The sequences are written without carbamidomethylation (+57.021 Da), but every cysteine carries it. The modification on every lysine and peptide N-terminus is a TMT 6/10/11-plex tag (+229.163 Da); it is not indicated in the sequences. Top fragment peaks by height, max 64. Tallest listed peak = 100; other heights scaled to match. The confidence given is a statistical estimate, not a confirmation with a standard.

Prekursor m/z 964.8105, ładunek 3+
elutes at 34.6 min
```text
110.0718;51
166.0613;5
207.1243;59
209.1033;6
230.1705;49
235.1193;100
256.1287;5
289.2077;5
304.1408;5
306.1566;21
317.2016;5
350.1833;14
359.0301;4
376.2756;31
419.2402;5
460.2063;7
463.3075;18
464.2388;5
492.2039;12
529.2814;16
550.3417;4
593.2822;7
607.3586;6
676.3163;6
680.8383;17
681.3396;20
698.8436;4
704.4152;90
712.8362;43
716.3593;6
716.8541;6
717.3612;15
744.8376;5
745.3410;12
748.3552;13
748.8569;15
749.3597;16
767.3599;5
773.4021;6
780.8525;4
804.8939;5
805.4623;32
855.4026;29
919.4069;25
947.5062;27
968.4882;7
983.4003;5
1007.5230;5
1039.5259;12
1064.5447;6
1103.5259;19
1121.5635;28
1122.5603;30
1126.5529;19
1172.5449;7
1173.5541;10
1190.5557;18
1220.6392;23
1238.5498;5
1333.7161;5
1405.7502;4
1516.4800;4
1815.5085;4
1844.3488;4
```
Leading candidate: SM(+15.99)EM(+15.99)QDLASPHALVGGSDTPGSSK
Confidence: near certain
Runners-up: none
Molecular formula: C114[13C]8H200N30[15N]2O44S2; Bonds covered: 16 of 23; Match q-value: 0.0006; Protein: Protein phosphatase EYA4 (Eya4, Q9Z191); Residues: 29-52; Protein's organism: Mus musculus; Order taken from the database: M4-D6, L7-H11, S17-D18
Peak annotations:
```text
110.0718;51 = imm(H)
166.0613;5 = unknown
207.1243;59 = unknown
209.1033;6 = unknown
230.1705;49 = cleaved tag
235.1193;100 = unknown
256.1287;5 = int. ASP
289.2077;5 = a1
304.1408;5 = unknown
306.1566;21 = int. PHA
317.2016;5 = b1
350.1833;14 = unknown
359.0301;4 = unknown
376.2756;31 = y1
419.2402;5 = int. PHAL
460.2063;7 = unknown
463.3075;18 = y2
464.2388;5 = b2
492.2039;12 = unknown
529.2814;16 = b3-CH4SO
550.3417;4 = y3
593.2822;7 = b3
607.3586;6 = y4
676.3163;6 = b4-CH4SO
680.8383;17 = unknown
681.3396;20 = unknown
698.8436;4 = unknown
704.4152;90 = y5
712.8362;43 = unknown
716.3593;6 = unknown
716.8541;6 = unknown
717.3612;15 = unknown
744.8376;5 = b11²⁺
745.3410;12 = unknown
748.3552;13 = unknown
748.8569;15 = unknown
749.3597;16 = unknown
767.3599;5 = unknown
773.4021;6 = unknown
780.8525;4 = unknown
804.8939;5 = unknown
805.4623;32 = y6
855.4026;29 = unknown
919.4069;25 = b6-CH4SO
947.5062;27 = unknown
968.4882;7 = unknown
983.4003;5 = b6
1007.5230;5 = y8
1039.5259;12 = unknown
1064.5447;6 = y9
1103.5259;19 = b8-CH4SO
1121.5635;28 = y10
1122.5603;30 = y10+i
1126.5529;19 = unknown
1172.5449;7 = unknown
1173.5541;10 = unknown
1190.5557;18 = b9-CH4SO
1220.6392;23 = y11
1238.5498;5 = unknown
1333.7161;5 = y12
1405.7502;4 = unknown
1516.4800;4 = unknown
1815.5085;4 = unknown
1844.3488;4 = unknown
```

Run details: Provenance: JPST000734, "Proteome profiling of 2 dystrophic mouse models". Biological source: Mus musculus. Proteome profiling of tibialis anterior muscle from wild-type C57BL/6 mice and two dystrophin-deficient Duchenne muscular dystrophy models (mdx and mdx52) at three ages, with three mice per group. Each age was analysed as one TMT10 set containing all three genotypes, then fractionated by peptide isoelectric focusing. Sample conditions: strain: C57BL/6 background; material: tibialis anterior muscle; health: mixed: healthy and Duchenne muscular dystrophy models; time: 80 weeks of age; multiplexed genotypes: wild type, mdx, mdx52 (3 mice each); fraction: IEF fraction 46. The proteins underwent trypsin digestion. The spectra come from Q Exactive, and fragmentation was by HCD.